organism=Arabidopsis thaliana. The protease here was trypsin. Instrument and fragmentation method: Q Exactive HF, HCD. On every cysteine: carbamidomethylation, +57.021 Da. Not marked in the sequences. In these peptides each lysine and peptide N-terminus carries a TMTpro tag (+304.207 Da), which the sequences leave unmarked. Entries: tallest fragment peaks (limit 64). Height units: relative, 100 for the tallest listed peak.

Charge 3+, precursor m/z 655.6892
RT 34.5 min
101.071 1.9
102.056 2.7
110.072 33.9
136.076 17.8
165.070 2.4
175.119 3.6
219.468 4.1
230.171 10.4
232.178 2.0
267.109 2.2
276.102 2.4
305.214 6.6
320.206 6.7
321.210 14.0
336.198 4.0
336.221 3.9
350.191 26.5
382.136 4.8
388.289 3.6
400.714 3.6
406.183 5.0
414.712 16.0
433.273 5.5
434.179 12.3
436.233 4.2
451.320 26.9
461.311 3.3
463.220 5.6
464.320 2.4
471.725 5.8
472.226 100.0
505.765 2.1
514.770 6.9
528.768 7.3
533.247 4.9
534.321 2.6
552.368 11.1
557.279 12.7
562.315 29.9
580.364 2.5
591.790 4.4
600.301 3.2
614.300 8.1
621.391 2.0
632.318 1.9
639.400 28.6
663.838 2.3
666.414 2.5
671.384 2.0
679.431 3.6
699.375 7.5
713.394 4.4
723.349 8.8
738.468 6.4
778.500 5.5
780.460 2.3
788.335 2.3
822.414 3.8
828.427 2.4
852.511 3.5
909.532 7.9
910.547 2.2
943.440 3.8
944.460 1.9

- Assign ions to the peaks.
  451.320  y1+
552.368  y2+
639.400  y3+
320.206  y3++
738.468  y4+
852.511  y5+
909.532  y6+
433.273  b2+
562.315  b3+
699.375  b4+
350.191  b4++
414.712  b5++
943.440  b6+
472.226  b6++
528.768  b7++
557.279  b8++
614.300  b9++
663.838  b10++
621.391  y3-H2O+
463.220  b6-H2O++
534.321  a3+
671.384  a4+
267.109  internal EH
382.136  internal HED
102.056  E immonium
110.072  H immonium
305.214  intact tag

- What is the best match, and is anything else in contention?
  GAEHEDIGNVSTK (0.99)